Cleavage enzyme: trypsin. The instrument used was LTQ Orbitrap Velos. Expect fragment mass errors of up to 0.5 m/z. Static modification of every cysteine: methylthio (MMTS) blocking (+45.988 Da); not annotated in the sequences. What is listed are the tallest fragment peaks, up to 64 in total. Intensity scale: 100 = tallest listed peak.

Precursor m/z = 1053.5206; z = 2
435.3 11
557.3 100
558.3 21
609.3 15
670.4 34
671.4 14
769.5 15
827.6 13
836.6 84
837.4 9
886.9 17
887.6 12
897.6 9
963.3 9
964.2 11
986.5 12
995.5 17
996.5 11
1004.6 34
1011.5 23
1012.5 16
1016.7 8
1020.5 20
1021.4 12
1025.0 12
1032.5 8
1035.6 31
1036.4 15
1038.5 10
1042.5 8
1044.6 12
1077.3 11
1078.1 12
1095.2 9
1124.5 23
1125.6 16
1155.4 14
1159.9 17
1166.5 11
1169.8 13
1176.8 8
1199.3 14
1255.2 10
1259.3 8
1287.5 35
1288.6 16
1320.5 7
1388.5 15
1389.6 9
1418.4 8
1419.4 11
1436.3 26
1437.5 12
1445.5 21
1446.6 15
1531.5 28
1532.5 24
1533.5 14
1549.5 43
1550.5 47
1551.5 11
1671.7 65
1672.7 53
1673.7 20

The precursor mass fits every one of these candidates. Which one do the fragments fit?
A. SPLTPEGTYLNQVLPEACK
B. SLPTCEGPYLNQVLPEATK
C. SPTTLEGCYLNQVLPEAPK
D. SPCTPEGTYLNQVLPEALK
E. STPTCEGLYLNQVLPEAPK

Result: D, SPCTPEGTYLNQVLPEALK.

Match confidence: firm, 99%
Fragment annotation: y5 (557.3), y6 (670.4), y7 (769.5), y8 (897.6), y9 (1011.5), y10 (1124.5), y11 (1287.5), y12 (1388.5), y13 (1445.5), y15 (1671.7), y15^2 (836.6), y16^2 (886.9), b10 (1095.2), b13 (1436.3), b14 (1549.5), b9-18 (964.2), b10-18 (1077.3), b12-17 (1320.5), b13-18 (1418.4), b13-17 (1419.4), b14-18 (1531.5), p-18^2 (1044.6), y5 isotope (558.3), y6 isotope (671.4), y9 isotope (1012.5), y10 isotope (1125.6), y11 isotope (1288.6), y12 isotope (1389.6), b13 isotope (1437.5), y13 isotope (1446.6), b14 isotope (1550.5), y15 isotope (1672.7)